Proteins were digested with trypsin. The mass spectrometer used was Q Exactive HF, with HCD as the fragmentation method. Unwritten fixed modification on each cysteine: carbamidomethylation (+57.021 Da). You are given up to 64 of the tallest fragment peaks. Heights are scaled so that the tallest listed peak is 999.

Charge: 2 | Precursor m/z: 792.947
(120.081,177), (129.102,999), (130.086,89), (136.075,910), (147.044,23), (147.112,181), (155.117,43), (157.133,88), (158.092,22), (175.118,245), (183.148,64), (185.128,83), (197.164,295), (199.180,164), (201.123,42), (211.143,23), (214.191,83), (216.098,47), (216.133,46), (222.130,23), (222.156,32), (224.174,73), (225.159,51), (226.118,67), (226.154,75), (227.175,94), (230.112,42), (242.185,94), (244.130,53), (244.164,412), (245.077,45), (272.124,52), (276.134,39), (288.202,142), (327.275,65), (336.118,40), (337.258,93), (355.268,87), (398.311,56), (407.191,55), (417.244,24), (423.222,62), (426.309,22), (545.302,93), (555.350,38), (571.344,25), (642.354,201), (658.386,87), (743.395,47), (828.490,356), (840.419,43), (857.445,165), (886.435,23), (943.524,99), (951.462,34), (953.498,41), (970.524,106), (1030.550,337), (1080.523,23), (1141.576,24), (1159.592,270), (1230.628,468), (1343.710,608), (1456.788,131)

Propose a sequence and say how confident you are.
KILAESDGLLQELR (confidence 99%)

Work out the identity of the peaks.
y12 1343.710
y11 1230.628
y7 828.490
y9 1030.550
y10 1159.592
y1 175.118
y2 288.202
y13 1456.788
y8 943.524
b2 242.185
b3-H2O 337.258
y4 545.302
internal LA-CO 157.133
b3 355.268
y5 658.386
a2 214.191
internal LA 185.128
b2-H2O 224.174
a3 327.275
a4 398.311
b2-NH3 225.159
b5 555.350
y10-H2O 1141.576
y3 417.244
y1-NH3 158.092
b4 426.309
Probable second peptide in the scan: LLSKEPSPPIDEVINTPGVVDR/3 at m/z 792.43, with b2 227.175, b5 571.344, y6 642.354, y8 857.445, y9 970.524